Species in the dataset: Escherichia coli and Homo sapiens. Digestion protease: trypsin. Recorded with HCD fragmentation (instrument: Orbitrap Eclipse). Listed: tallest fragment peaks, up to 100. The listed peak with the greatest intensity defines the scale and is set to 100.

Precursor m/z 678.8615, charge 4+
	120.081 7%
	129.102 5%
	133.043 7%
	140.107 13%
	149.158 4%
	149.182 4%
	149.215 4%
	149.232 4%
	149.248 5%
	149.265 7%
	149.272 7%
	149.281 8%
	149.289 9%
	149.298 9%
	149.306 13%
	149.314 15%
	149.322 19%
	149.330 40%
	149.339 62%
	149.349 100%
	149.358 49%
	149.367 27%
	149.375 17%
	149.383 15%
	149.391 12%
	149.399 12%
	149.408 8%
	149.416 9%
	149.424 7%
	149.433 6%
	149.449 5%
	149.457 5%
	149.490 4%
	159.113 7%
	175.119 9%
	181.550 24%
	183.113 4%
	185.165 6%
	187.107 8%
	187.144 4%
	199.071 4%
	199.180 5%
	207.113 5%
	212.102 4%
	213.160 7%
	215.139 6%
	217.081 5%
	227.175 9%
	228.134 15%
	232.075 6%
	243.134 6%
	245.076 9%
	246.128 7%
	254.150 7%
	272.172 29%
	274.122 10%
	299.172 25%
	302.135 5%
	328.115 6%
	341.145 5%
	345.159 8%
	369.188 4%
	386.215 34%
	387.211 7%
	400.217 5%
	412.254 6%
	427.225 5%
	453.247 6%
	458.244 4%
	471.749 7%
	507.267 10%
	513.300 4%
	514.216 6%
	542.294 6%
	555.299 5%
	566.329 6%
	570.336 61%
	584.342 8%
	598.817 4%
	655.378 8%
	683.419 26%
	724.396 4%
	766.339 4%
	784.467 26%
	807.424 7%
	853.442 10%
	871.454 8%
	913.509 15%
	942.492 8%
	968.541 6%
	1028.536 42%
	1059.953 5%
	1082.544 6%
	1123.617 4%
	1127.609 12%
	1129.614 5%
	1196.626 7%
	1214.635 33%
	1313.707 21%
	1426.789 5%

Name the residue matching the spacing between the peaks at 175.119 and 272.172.
Subtraction gives 97.053, which matches the residue mass of proline (P) (97.053).

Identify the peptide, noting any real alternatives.
INALTAASEAAC(+57.02)LIVSVDETIK(+56.03)NPR (highly likely, 90%)

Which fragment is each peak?
133.04 → imm(C(cam))
175.12 → y1
228.13 → b2
272.17 → y2
299.17 → b3
302.14 → int(SVD)
345.16 → int(AC(+57.02)L)
369.19 → y3-NH3
386.22 → y3
400.22 → int(NALT)
412.25 → b4
458.24 → int(AC(+57.02)LI)
513.30 → b5
555.30 → y9-H2O++
566.33 → b6-H2O
570.34 → y4
584.34 → b6
598.82 → y10-H2O++
655.38 → b7
683.42 → y5
724.40 → b8-H2O
784.47 → y6
853.44 → b9-H2O
871.45 → b9
913.51 → y7
942.49 → b10
1028.54 → y8
1127.61 → y9
1196.63 → y10-H2O
1214.64 → y10
1313.71 → y11
1426.79 → y12

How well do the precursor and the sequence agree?
The expected m/z is 678.8614, making the error +0.2 ppm.

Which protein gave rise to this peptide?
T-complex protein 1 subunit eta (CCT7, Q99832, Homo sapiens), residues 500 to 524.

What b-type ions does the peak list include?
b2, b3, b4, b5, b6, b7, b9 and b10.

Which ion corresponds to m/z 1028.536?
Assignment for m/z 1028.536: y8, i.e. the last 8 residues (DETIKNPR), charge 1+.